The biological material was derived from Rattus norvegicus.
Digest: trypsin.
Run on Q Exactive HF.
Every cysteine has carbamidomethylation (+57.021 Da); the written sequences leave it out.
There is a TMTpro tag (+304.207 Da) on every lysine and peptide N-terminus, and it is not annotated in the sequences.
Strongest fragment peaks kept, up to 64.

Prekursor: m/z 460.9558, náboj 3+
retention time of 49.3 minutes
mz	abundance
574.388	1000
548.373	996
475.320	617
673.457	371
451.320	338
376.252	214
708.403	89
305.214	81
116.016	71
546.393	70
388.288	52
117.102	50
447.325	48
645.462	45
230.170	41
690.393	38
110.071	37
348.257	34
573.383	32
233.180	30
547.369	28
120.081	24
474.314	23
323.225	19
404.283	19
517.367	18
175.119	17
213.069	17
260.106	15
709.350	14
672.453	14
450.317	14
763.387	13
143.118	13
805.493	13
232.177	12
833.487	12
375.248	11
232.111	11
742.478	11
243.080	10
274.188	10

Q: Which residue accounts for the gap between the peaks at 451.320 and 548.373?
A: Measured gap 97.053 versus residue mass 97.053: a match to proline (P).

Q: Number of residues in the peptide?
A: 7 residues in total.

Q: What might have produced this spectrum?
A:
* AVVVCPK 0.99

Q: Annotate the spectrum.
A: 232.111 -> int. VC-CO, 260.106 -> int. VC, 305.214 -> tag ion, 348.257 -> a1+, 376.252 -> b1+, 447.325 -> a2+, 451.320 -> y1+, 475.320 -> b2+, 546.393 -> a3+, 548.373 -> y2+, 574.388 -> b3+, 645.462 -> a4+, 673.457 -> b4+, 690.393 -> y3-H2O+, 708.403 -> y3+, 805.493 -> a5+, 833.487 -> b5+

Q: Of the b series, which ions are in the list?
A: b1, b2, b3, b4 and b5.

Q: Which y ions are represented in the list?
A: y1, y2 and y3.

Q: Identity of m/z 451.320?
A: It is y1+ at m/z 451.320: the last residue (K), charge 1+.

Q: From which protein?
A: Heterogeneous nuclear ribonucleoprotein U (Hnrnpu, Q6IMY8), residues 577 to 583.